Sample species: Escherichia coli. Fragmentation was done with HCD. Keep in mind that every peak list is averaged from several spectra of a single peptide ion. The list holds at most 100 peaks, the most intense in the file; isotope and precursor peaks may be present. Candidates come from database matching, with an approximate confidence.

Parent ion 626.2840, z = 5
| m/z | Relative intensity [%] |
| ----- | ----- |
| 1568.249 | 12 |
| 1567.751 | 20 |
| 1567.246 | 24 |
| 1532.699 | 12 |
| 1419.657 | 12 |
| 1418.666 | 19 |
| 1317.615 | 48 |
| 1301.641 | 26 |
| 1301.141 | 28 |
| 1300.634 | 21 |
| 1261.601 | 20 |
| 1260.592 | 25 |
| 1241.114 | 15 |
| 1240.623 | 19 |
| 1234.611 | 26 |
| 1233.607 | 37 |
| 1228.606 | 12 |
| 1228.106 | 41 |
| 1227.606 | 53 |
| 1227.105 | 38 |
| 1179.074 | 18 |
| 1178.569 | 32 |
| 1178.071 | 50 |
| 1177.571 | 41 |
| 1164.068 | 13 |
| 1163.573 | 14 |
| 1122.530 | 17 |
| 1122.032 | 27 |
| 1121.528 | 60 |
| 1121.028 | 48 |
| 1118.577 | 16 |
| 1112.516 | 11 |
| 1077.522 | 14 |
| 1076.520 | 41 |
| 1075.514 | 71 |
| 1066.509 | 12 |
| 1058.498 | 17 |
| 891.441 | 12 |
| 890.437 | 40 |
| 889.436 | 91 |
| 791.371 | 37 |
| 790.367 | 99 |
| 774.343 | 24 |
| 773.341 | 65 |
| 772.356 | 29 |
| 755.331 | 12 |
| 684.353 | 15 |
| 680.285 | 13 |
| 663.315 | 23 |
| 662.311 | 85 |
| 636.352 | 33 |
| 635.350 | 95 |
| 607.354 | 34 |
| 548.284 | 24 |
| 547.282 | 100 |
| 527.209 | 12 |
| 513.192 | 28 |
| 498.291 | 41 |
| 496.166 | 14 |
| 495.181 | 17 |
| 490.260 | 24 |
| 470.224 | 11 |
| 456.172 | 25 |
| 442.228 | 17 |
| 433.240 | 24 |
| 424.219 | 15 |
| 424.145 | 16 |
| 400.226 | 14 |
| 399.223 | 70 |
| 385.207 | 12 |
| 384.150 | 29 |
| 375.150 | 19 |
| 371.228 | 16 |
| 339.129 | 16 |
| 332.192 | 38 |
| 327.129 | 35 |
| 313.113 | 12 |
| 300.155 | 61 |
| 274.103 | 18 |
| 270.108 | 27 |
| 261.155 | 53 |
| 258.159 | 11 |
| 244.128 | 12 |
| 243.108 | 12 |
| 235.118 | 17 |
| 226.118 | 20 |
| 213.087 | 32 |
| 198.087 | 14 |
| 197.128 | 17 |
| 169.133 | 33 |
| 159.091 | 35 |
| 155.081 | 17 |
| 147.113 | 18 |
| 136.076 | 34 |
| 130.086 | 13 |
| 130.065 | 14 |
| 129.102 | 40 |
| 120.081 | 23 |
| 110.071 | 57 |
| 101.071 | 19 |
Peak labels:
147.11: y1 +K
261.16: y2 +N
332.19: y3 +A
433.24: y4 +T
490.26: y5 +G
547.28: y6 +G
662.31: y7 +D
790.37: y8 +Q
889.44: y9 +V
1075.51: y10 +W
1260.59: y12 +GQ
1317.62: y13 +G
1418.67: y14 +T
1532.70: y15 +N
129.10: y1-H2O
130.09: y1-NH3
244.13: y2-NH3
772.36: y8-H2O
773.34: y8-NH3
385.21: b4-CH4SO
243.11: int(GGQ)
270.11: int(GPD)
300.16: int(GLE)
327.13: int(PDN)
384.15: int(GPDN)
456.17: int(PDNE)
527.21: int(PDNEA)
101.07: immonium Q
136.08: immonium Y
159.09: immonium W
548.28: y6 M+1
663.32: y7 M+1
774.34: y8-NH3 M+1
791.37: y8 M+1
890.44: y9 M+1
891.44: y9 M+2
1076.52: y10 M+1
1077.52: y10 M+2
1261.60: y12 M+1
1419.66: y14 M+1
Putative peptide: M[Oxidation]TISTGLEYGPDNEANTGGQWVQDGGTANK
How sure: 99%
Mods: oxidation on M1; Monoisotopic mass: 3126.3836 Da; Share of listed intensity explained: 48%; Source protein: Antigen 43 (flu, P39180); Position in protein: 83-112; Species: Escherichia coli; Order not shown by the fragments: M1-A15, G19-Q20